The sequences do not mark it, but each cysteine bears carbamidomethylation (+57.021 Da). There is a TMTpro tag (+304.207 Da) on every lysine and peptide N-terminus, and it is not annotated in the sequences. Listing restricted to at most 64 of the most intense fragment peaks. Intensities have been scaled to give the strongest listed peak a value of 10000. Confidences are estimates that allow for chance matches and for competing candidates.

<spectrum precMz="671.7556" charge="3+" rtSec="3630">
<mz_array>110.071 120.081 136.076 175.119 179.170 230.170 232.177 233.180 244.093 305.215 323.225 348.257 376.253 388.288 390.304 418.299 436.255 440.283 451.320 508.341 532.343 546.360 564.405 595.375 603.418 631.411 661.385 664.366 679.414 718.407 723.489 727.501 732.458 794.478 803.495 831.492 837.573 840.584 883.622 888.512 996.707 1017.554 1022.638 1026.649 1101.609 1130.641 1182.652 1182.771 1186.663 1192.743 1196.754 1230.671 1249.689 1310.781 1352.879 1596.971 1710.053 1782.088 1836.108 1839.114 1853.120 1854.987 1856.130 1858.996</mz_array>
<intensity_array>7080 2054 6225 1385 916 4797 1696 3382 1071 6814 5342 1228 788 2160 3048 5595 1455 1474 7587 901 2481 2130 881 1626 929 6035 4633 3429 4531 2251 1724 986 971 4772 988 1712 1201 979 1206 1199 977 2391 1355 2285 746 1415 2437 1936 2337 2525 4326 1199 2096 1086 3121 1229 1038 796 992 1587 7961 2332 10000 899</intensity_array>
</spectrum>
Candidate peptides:
* IQDGLGELKK, probability 0.99
Precursor mass error: -0.1 ppm
Explained intensity: 29%
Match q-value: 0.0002
Source protein: Cullin-1 (Cul1, A0A8I5Y0H0)
Location: 329-338
Protein's organism: Rattus norvegicus
Peak labels: 451.320 y1; 883.622 y2; 996.707 y3; 1182.771 y5; 1352.879 y7; 418.299 b1; 546.360 b2; 661.385 b3; 718.407 b4; 831.492 b5; 888.512 b6; 1017.554 b7; 1130.641 b8; 390.304 a1; 803.495 a5; 732.458 internal GELK; 305.215 intact tag

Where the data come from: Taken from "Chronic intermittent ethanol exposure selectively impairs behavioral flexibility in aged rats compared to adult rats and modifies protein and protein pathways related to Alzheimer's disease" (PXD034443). This one is from Rattus norvegicus. The sample: material: hippocampus; time: aged (70 weeks old at start); tmt mix: ethanol gavage and water gavage rats; fraction: 9. Proteins were subjected to digestion with trypsin. Acquired on Q Exactive HF.